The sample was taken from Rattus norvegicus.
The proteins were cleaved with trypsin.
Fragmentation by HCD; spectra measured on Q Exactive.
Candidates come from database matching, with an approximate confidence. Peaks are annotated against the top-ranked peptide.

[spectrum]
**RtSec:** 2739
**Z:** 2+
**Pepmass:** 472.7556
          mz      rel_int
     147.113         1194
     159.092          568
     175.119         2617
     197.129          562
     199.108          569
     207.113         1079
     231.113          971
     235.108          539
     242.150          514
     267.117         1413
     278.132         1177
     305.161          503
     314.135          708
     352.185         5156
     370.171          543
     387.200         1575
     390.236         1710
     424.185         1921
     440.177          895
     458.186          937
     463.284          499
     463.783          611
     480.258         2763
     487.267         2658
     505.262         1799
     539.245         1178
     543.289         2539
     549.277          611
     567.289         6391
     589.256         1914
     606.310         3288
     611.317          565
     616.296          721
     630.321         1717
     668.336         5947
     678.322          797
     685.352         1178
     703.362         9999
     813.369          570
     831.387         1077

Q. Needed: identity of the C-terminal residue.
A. That is lysine (K).

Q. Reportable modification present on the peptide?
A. No, none.

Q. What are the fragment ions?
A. 147.113 y1 +K, 390.236 y4 +GSV, 505.262 y5 +D, 606.310 y6 +T, 703.362 y7 +P, 352.185 y7²⁺, 242.150 b3 +GAL, 685.352 y7-H2O, 314.135 internal PTD, 458.186 internal PTDGS

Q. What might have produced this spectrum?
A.
* GALPTDGSVK | 0.99